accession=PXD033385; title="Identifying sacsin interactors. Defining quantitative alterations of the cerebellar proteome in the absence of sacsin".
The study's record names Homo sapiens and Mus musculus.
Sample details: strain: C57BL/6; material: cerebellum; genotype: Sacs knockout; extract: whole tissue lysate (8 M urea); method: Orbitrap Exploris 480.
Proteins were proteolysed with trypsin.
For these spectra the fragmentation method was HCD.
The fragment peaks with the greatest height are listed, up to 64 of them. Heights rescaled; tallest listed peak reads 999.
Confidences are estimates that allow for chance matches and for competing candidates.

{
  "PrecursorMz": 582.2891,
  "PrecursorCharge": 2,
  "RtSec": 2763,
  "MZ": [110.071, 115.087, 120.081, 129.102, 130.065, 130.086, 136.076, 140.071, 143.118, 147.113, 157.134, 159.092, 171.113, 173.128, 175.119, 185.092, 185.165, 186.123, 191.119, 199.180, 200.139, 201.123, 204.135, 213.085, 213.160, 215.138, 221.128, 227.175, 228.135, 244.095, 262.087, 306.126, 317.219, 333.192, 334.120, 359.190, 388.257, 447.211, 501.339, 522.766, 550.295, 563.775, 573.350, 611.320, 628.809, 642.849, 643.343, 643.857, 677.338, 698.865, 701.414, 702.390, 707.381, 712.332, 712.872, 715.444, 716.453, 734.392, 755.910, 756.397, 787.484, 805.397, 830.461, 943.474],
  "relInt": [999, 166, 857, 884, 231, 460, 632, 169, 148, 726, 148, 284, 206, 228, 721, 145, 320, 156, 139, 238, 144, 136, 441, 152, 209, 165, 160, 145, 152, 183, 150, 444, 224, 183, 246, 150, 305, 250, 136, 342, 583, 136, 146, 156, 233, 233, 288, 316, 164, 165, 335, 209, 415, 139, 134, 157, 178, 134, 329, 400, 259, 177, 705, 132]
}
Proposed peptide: M(+15.99)WEEAIALGK, probability 99%
PTMs: oxidation on M1
Molecular formula: C52H82N12O16S
Precursor mass error: -4.8 ppm
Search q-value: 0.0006
Neutral mass: 1162.564 Da
Order taken from the database: M1-W2, E4-A5
Annotated peaks: 129.102 y1-H2O; 147.113 y1; 830.461 y8; 550.295 precursor-CH4SO^2+; 130.086 y1-NH3; 306.126 a2; 204.135 y2; 701.414 y7; 388.257 y4; 159.092 immonium W; 334.120 b2; 317.219 y3; 186.123 y2-H2O; 712.332 b6-CH4SO; 501.339 y5